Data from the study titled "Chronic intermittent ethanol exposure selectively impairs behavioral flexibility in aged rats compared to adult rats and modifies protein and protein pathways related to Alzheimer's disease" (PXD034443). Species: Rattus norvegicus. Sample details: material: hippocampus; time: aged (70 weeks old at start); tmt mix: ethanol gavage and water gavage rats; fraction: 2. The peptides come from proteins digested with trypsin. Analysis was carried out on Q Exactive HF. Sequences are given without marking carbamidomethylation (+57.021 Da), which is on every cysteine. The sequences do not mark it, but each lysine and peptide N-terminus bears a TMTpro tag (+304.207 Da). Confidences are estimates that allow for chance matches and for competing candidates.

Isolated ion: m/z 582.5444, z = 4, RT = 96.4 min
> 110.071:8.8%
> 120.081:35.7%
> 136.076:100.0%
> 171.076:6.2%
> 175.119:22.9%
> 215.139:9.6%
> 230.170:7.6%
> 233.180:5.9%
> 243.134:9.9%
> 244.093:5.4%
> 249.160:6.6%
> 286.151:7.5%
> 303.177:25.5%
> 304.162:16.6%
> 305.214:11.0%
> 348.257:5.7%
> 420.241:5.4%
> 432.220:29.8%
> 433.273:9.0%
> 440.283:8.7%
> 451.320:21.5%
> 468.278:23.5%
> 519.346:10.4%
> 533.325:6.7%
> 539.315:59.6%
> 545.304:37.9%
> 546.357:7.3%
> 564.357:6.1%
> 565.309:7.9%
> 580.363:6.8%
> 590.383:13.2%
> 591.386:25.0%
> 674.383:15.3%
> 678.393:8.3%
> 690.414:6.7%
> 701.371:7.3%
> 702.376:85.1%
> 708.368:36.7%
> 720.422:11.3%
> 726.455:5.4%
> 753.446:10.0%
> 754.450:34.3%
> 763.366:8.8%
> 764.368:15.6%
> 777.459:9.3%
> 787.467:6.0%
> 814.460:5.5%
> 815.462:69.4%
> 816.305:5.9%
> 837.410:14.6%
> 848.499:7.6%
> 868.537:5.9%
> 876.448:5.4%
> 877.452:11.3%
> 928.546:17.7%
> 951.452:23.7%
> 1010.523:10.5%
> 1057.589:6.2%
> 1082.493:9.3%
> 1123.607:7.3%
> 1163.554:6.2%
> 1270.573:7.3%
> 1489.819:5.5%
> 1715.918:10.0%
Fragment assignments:
imm Y 136.076
y1 175.119
internal LE-CO 215.139
internal LE 243.134
internal NE 244.093
y2-NH3 286.151
y2 303.177
tag ion 305.214
y3 432.220
a1 440.283
b1 468.278
b2 539.315
y4 545.304
a3 674.383
b3 702.376
y5 708.368
a4 787.467
b4 815.462
y6 837.410
b5 928.546
y7 951.452
b6 1057.589
y8 1082.493
y10 1270.573
Suggested sequence: YAYLLESTMNEYIEQR
ID confidence: confident
Not ruled out: none found
Molecular formula: C98[13C]7H160N22[15N]2O33S | Theoretical neutral mass: 2326.1476 Da | Mass error: +0.4 ppm | Bonds covered: 14 of 15 | Observed mass: 2326.148 Da | Stretches of unproven order: S7-T8